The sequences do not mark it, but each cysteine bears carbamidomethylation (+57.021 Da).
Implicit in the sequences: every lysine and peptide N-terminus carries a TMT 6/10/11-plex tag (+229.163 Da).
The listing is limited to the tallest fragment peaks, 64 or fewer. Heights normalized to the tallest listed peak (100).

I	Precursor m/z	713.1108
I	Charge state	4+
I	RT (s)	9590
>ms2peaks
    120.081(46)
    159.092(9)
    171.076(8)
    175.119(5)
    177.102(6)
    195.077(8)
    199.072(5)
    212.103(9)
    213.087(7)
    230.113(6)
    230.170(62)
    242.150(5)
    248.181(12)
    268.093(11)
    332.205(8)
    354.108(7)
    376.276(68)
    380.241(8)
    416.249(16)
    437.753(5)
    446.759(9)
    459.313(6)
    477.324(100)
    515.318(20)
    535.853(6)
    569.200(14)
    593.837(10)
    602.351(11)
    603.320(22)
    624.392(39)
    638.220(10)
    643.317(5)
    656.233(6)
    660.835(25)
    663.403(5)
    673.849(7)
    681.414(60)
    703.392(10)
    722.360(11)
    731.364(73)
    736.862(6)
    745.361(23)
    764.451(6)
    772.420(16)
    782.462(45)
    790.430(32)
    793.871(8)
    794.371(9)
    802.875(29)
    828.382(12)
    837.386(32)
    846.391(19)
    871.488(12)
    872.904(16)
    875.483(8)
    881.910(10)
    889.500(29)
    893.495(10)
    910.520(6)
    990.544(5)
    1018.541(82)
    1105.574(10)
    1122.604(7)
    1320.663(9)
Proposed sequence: WVSTSVESM[Oxidation]DWDSAIQTGFTK (prob. 90%)
Modified residues: oxidation on M9
Chemical formula: C121[13C]8H195N27[15N]2O41S
Calculated monoisotopic mass: 2848.3995 Da
Precursor mass error: +5.1 ppm
Intensity explained: 62%
Cleavages seen: 14 of 20
Protein match: Heme-binding protein 2 (HEBP2, Q9Y5Z4)
Residues: 48-68
Organism: Homo sapiens
Neutral mass: 2848.414 Da
Peak labels: 477.324 is y2, 1018.541 is b7, 376.276 is y1, 230.170 is intact tag, 681.414 is y4, 120.081 is Imm-F, 782.462 is y5, 624.392 is y3, 790.430 is b5, 889.500 is b6, 515.318 is b2, 416.249 is b1, 772.420 is b5-H2O, 871.488 is b6-H2O, 602.351 is b3, 1105.574 is b8, 703.392 is b4, 893.495 is y6-NH3, 212.103 is int(QT-H2O), 159.092 is Imm-W, 446.759 is y6-H2O^2+, 332.205 is y4-H2O^2+, 459.313 is y2-H2O, 910.520 is y6, 764.451 is y5-H2O, 230.113 is int(QT), 990.544 is a7, 242.150 is int(IQ), 663.403 is y4-H2O

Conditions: organism=Homo sapiens. Sample details: material: lung tissue; clinical group: never-smoker lung adenocarcinoma without EGFR or ALK alteration; extract: tryptic peptides, high-pH reversed-phase fraction, global proteome; fraction: 7. Digestion enzyme: trypsin. The fragmentation method was HCD, and the measurements were made on Q Exactive.